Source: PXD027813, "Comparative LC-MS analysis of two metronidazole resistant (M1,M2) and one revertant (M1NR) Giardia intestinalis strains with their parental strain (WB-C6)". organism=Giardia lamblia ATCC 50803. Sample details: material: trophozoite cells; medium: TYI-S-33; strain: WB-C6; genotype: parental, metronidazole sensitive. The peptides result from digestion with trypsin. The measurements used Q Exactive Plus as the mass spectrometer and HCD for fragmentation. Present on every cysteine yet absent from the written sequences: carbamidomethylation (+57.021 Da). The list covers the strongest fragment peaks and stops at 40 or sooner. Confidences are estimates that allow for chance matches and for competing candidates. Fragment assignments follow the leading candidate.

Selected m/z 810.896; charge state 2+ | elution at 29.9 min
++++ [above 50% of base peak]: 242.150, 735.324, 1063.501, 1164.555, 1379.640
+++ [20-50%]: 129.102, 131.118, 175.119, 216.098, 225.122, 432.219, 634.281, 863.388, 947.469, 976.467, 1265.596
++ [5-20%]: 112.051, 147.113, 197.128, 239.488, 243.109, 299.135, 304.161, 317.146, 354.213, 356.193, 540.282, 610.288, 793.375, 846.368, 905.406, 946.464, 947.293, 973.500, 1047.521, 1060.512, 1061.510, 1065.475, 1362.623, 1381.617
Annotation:
175.119,y1
304.161,y2
432.219,y3
634.281,y5
735.324,y6
863.388,y7
976.467,y8
1063.501,y9
1164.555,y10
1265.596,y11
1379.640,y12
242.150,b2
356.193,b3
846.368,y7-NH3
1362.623,y12-NH3
225.122,b2-NH3
540.282,b5-H2O
216.098,NT internal
243.109,QN internal
299.135,NTT-H2O internal
317.146,NTT internal
ID: IQNTTSLQTSDQER (99%)
Explained intensity: 73%
Backbone bonds with an ion: 11 of 13
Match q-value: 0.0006
Protein: BRO1-like domain-containing protein (GL50803_00103709, A8B3S4)
Position in protein: 542-555
Measured neutral mass: 1619.777 Da
Order not fixed by the main ion series: I1-Q2, S10-D11